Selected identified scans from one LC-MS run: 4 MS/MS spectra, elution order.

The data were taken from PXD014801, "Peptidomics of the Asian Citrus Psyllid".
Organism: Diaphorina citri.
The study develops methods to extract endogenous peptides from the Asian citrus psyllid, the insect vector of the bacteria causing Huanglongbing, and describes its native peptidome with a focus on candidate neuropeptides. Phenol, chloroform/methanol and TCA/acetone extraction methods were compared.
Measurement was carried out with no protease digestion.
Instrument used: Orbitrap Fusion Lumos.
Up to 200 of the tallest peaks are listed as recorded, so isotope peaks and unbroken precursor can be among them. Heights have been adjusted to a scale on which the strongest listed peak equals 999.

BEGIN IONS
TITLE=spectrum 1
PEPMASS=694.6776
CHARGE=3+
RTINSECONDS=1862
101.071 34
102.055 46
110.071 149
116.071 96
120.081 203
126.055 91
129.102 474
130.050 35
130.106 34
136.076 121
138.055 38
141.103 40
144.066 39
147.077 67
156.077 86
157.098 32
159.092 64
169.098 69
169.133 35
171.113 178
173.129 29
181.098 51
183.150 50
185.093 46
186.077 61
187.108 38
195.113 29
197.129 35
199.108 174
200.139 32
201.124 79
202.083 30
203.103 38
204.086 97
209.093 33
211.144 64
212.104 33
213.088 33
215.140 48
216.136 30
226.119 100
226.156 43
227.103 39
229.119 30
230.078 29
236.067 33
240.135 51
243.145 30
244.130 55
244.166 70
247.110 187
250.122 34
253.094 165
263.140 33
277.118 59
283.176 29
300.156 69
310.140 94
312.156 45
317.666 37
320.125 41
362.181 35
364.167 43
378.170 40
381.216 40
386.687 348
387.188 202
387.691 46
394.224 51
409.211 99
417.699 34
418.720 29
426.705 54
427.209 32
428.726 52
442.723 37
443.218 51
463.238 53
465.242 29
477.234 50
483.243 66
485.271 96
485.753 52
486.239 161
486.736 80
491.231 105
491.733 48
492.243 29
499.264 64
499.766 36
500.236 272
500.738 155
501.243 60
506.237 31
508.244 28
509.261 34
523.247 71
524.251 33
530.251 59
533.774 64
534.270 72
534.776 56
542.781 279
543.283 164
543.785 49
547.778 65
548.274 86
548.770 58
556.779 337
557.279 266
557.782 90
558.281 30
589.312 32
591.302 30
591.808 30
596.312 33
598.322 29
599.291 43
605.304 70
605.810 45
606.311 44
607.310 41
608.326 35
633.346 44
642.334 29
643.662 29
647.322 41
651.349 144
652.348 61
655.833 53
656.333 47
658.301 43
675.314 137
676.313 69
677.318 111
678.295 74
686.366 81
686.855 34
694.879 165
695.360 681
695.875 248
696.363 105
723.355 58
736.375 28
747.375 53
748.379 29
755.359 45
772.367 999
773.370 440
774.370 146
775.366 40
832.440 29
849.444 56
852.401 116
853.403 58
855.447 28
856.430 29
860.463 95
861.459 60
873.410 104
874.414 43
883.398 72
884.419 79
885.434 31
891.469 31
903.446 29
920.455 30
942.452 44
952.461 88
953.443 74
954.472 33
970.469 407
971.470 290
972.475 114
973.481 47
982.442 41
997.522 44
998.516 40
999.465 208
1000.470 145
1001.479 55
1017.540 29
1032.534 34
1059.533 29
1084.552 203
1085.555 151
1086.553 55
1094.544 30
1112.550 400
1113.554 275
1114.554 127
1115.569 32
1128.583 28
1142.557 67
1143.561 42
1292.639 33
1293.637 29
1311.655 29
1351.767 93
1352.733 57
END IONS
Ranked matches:
  DHKRADEFLPTPPDVNKC (very high, 99%)
Assignments: Imm-E 102.055; Imm-H 110.071; Imm-F 120.081; int. PT-CO 171.113; int. PT-H2O 181.098; int. LP-CO 183.150; int. PD-CO 185.093; int. PP 195.113; int. PT 199.108; int. LP 211.144; int. PD 213.088; int. NK 243.145; y2 250.122; b2 253.094; int. EF 277.118; int. PPD 310.140; int. PDV 312.156; b6^2 362.181; y3 364.167; y7-NH3^2 378.170; y7^2 386.687; y7^2+i 387.188; y7^2+2i 387.691; int. PPDV 409.211; b7-H2O^2 417.699; b7^2 426.705; b7^2+i 427.209; y4 463.238; b8-H2O^2 491.231; b8-H2O^2+i 491.733; b8^2 500.236; b8^2+i 500.738; b8^2+2i 501.243; int. PTPPD 508.244; b9-H2O^2 547.778; b9^2 556.779; b9^2+i 557.279; b9^2+2i 557.782; b9^2+3i 558.281; b5-NH3 591.302; b10^2 605.304; b10^2+i 605.810; b10^2+2i 606.311; int. PTPPDV 607.310; b5 608.326; b11-NH3^2 647.322; int. PPDVNK 651.349; int. PPDVNK+i 652.348; b11^2 655.833; y17^3 656.333; y6 675.314; y6+i 676.313; a6 695.360; a6+i 696.363; b6 723.355; y7 772.367; y7+i 773.370; y7+2i 774.370; y7+3i 775.366; b7 852.401; b7+i 853.403; y8 873.410; y8+i 874.414; y9-H2O 952.461; y9-NH3 953.443; y9 970.469; a8 971.470; a8+i 972.475; a8+2i 973.481; b8-NH3 982.442; b8 999.465; b8+i 1000.470; b8+2i 1001.479; a9 1084.552; a9+i 1085.555; a9+2i 1086.553; b9-H2O 1094.544; b9 1112.550; b9+i 1113.554; b9+2i 1114.554; b11-H2O 1292.639; b11-H2O+i 1293.637

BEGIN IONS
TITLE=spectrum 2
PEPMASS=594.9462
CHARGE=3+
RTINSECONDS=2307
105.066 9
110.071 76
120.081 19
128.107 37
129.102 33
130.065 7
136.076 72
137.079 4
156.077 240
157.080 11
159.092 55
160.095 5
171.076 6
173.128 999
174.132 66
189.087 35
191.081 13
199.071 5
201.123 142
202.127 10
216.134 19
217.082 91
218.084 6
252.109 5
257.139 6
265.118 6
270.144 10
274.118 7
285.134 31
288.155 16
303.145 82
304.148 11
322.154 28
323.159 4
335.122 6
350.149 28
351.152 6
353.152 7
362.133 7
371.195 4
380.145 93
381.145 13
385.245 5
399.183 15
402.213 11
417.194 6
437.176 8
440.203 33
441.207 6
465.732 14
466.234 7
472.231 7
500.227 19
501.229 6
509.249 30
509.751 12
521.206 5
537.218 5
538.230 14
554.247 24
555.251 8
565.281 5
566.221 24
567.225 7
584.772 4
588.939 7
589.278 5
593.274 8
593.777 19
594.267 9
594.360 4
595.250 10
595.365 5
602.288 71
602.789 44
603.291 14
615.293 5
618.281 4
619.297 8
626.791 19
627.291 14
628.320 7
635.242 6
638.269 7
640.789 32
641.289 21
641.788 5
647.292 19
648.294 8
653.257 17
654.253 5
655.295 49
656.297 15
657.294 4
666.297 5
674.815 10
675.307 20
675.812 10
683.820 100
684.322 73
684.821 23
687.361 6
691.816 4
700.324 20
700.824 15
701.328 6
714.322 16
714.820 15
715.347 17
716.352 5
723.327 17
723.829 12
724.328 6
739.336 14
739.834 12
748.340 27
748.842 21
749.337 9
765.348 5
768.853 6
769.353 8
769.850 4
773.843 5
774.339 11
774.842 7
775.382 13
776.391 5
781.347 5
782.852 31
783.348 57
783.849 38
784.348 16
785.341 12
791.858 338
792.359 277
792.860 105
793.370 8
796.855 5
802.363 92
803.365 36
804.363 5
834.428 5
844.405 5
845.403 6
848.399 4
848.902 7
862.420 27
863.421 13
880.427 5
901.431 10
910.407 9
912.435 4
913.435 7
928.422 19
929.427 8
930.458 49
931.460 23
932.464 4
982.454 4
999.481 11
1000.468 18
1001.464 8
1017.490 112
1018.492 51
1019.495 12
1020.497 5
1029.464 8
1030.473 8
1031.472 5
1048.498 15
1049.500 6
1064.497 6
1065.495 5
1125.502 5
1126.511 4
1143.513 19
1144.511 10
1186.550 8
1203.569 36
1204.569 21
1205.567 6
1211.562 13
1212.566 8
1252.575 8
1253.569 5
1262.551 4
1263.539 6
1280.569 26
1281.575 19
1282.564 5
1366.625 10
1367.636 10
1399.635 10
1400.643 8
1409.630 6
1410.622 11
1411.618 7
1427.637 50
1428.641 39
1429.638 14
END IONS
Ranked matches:
  SISEYWSKFTNHFH (very high, 99%)
Assignments: Imm-H 110.071; Imm-F 120.081; Imm-Y 136.076; Imm-Y+i 137.079; y1 156.077; y1+i 157.080; Imm-W 159.092; Imm-W+i 160.095; a2 173.128; a2+i 174.132; int. SE-CO 189.087; int. SE-H2O 199.071; b2 201.123; b2+i 202.127; int. SK 216.134; int. SE 217.082; int. SE+i 218.084; int. NH 252.109; b3-H2O 270.144; int. WS 274.118; y2-H2O 285.134; b3 288.155; y2 303.145; y2+i 304.148; int. YW-CO 322.154; int. YW-CO+i 323.159; int. YW 350.149; int. YW+i 351.152; int. SEY-H2O 362.133; int. SEY 380.145; int. SEY+i 381.145; b4-H2O 399.183; int. WSK 402.213; b4 417.194; y3 440.203; y3+i 441.207; y7^2 465.732; y7^2+i 466.234; int. FTNH 500.227; int. FTNH+i 501.229; y8^2 509.249; y8^2+i 509.751; y4-NH3 537.218; y4 554.247; y4+i 555.251; int. SEYW 566.221; int. SEYW+i 567.225; p-H2O^3 588.939; p-H2O^3+i 589.278; y9^2 602.288; y9^2+i 602.789; y9^2+2i 603.291; b10^2 615.293; y5-NH3 638.269; y5 655.295; y5+i 656.297; y5+2i 657.294; y10-H2O^2 674.815; y10-NH3^2 675.307; y10-NH3^2+i 675.812; y10^2 683.820; y10^2+i 684.322; y10^2+2i 684.821; y11-H2O^2 739.336; y11-H2O^2+i 739.834; y11^2 748.340; y11^2+i 748.842; y11^2+2i 749.337; y12-H2O^2 782.852; y12-NH3^2 783.348; y12-NH3^2+i 783.849; y12-NH3^2+2i 784.348; y6-NH3 785.341; y12^2 791.858; y12^2+i 792.359; y12^2+2i 792.860; y6 802.363; y6+i 803.365; y6+2i 804.363; y13^2 848.399; y13^2+i 848.902; y7-NH3 913.435; y7 930.458; y7+i 931.460; y7+2i 932.464; y8-H2O 999.481; y8-NH3 1000.468; y8-NH3+i 1001.464; y8 1017.490; y8+i 1018.492; y8+2i 1019.495; y8+3i 1020.497; y9-NH3 1186.550; y9 1203.569; y9+i 1204.569; y9+2i 1205.567; b10-H2O 1211.562; b10-H2O+i 1212.566; y10 1366.625; y10+i 1367.636

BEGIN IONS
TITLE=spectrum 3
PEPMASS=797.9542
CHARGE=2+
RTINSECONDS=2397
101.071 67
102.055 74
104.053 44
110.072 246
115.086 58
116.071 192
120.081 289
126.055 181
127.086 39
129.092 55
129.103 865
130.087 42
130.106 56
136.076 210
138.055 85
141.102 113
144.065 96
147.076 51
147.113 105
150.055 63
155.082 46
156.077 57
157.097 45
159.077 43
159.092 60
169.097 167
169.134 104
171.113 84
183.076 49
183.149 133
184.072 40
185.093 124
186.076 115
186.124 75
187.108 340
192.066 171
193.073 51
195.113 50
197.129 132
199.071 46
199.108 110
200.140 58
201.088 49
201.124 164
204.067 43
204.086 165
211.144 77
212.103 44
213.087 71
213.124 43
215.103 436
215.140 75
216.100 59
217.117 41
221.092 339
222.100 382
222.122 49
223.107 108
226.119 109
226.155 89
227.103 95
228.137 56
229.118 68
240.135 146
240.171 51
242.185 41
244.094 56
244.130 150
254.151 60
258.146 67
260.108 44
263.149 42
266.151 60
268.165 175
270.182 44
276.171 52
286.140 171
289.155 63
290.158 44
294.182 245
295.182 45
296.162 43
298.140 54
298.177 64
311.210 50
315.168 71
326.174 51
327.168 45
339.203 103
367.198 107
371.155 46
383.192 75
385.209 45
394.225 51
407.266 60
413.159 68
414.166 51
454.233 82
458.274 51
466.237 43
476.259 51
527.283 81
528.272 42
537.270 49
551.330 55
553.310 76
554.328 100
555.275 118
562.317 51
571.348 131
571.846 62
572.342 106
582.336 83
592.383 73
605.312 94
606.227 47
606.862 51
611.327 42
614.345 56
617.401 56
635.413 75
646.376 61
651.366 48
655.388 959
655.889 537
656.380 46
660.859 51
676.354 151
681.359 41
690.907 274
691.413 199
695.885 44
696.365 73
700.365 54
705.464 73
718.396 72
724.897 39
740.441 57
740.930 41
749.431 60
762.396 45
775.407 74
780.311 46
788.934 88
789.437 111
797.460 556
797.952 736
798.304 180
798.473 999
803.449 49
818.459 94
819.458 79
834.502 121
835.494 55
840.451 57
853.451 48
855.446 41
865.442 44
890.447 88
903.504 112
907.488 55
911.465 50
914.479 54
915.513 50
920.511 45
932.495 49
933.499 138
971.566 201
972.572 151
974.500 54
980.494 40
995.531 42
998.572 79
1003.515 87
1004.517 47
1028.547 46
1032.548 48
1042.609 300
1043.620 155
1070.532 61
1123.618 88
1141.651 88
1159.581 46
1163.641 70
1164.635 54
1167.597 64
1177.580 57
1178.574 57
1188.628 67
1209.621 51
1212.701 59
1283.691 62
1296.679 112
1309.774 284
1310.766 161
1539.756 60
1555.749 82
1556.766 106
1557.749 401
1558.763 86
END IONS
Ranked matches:
  DVAPAVAHEIGKIFK (very high, 99%)
Assignments: Imm-E 102.055; Imm-H 110.072; Imm-F 120.081; y1-H2O 129.103; y1-NH3 130.087; y1-H2O+i 130.106; y1 147.113; a2 187.108; b2 215.103; int. APA 240.135; a3 258.146; int. VAP 268.165; y2-H2O 276.171; b3 286.140; y2 294.182; int. VAPA 339.203; b4 383.192; y3 407.266; b5 454.233; int. PAVAH 476.259; b6 553.310; y10^2 571.348; y10^2+i 571.846; y5 592.383; y11^2 606.862; y12-H2O^2 646.376; b13^2 651.366; y12^2 655.388; y12^2+i 655.889; y13^2 690.907; y13^2+i 691.413; y6 705.464; b14^2 724.897; y14^2 740.441; p-H2O^2 788.934; p-NH3^2 789.437; p^2 797.952; y7 834.502; b9 890.447; y8 971.566; y8+i 972.572; b10 1003.515; b10+i 1004.517; y9 1042.609; y9+i 1043.620; y10 1141.651; b12 1188.628; y11 1212.701; b13-H2O 1283.691; y12 1309.774; y12+i 1310.766

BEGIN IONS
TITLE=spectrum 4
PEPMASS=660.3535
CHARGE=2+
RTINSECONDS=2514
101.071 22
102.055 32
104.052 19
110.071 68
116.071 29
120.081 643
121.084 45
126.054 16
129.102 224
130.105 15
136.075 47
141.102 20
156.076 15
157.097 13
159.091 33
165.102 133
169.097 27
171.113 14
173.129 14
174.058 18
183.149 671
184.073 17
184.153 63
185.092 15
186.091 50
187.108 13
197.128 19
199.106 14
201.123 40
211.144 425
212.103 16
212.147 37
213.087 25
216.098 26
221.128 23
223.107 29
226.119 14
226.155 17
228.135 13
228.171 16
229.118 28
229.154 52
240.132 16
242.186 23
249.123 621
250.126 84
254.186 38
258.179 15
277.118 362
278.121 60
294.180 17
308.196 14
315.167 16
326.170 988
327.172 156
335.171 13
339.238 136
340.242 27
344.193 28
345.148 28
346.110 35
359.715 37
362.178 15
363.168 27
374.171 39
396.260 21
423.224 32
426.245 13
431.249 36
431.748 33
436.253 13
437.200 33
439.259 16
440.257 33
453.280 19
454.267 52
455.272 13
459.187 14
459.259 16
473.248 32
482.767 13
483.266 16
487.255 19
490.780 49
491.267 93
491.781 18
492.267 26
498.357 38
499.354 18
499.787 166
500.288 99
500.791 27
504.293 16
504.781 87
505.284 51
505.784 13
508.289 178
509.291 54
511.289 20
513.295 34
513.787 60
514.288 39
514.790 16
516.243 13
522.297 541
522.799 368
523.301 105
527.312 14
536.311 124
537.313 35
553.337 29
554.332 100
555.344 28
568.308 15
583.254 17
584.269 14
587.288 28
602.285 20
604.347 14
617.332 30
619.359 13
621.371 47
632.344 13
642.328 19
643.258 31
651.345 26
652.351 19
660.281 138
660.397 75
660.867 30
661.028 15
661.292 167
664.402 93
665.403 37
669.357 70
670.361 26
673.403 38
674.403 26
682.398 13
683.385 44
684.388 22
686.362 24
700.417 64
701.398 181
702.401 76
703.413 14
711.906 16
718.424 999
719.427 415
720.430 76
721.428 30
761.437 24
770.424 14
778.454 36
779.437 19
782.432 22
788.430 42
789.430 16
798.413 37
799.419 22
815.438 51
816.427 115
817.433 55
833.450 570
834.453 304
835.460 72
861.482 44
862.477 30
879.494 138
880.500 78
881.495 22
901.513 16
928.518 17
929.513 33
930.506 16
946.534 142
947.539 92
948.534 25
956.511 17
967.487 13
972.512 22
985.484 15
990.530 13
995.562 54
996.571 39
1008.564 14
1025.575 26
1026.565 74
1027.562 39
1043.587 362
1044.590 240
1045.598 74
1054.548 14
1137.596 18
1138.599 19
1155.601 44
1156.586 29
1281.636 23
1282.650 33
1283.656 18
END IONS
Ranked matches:
  FEPLDPLKGGTF-(-0.98) (very high, 99%)
Assignments: Imm-E 102.055; Imm-F 120.081; Imm-F+i 121.084; y1 165.102; int. PL-CO 183.149; int. PL-CO+i 184.153; int. DP-CO 185.092; int. LD-CO 201.123; int. PL 211.144; int. PL+i 212.147; int. DP 213.087; int. GGT 216.098; int. LD 229.118; int. LK 242.186; a2 249.123; a2+i 250.126; b2 277.118; b2+i 278.121; int. PLD 326.170; int. PLD+i 327.172; int. PLK 339.238; int. PLK+i 340.242; int. KGGT 344.193; y7^2 359.715; y4-H2O 362.178; b3 374.171; int. PLKG 396.260; int. PLDP 423.224; int. PLKGG 453.280; int. DPLK 454.267; int. DPLK+i 455.272; a4 459.259; b4 487.255; y5 508.289; y5+i 509.291; y10-H2O^2 513.295; y10-NH3^2 513.787; y10-NH3^2+i 514.288; y10-NH3^2+2i 514.790; y10^2 522.297; y10^2+i 522.799; y10^2+2i 523.301; int. PLDPL 536.311; int. PLDPL+i 537.313; int. PLKGGT 554.332; b5-H2O 584.269; b5 602.285; y6-NH3 604.347; y6 621.371; p-H2O^2 651.345; int. PLDPLK 664.402; int. PLDPLK+i 665.403; y7-H2O 700.417; y7-NH3 701.398; y7-NH3+i 702.401; y7 718.424; y7+i 719.427; y7+2i 720.430; y7+3i 721.428; y8-H2O 815.438; y8-NH3 816.427; y8-NH3+i 817.433; y8 833.450; y8+i 834.453; y8+2i 835.460; y9-H2O 928.518; y9-NH3 929.513; y9 946.534; y9+i 947.539; y9+2i 948.534; y10-H2O 1025.575; y10-NH3 1026.565; y10-NH3+i 1027.562; y10 1043.587; y10+i 1044.590; y10+2i 1045.598; b10 1054.548; b11-H2O 1137.596; b11-H2O+i 1138.599; b11 1155.601